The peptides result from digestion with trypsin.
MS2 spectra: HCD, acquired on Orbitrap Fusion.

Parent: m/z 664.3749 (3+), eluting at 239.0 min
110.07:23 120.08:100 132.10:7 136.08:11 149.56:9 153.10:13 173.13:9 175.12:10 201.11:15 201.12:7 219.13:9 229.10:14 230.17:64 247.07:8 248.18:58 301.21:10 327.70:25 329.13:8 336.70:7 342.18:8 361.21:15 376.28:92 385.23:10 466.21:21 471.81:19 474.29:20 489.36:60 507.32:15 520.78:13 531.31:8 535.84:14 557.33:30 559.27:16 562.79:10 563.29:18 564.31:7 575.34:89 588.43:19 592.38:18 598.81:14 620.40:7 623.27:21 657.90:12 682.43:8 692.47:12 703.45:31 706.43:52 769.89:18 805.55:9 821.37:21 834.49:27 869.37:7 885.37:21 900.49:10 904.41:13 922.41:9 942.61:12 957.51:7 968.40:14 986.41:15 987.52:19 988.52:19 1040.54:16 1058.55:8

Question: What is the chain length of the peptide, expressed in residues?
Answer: Residue count: 14.

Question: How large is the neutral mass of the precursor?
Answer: 1990.103 Da, obtained as 3 × (m/z − 1.00728).

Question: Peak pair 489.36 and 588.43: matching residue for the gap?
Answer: Peak-to-peak difference 99.07; matches valine (V), residue mass 99.07.

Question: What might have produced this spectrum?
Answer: {"(tmt)-MLTPPMGTVMDVLK(tmt)": "99%"}

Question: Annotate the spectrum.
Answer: 230.17: intact tag; 361.21: b(1); 376.28: y(1); 474.29: b(2); 489.36: y(2); 557.33: b(3)-H2O; 575.34: b(3); 588.43: y(3); 703.45: y(4); 834.49: y(5); 900.49: b(6); 957.51: b(7); 1040.54: b(8)-H2O; 1058.55: b(8)

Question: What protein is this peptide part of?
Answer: Transforming growth factor-beta-induced protein ig-h3 (TGFBI, O11780), residues 497 to 510 (other genes whose proteins hold it: 13).

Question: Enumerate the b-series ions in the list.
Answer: b1, b2, b3, b6, b7 and b8.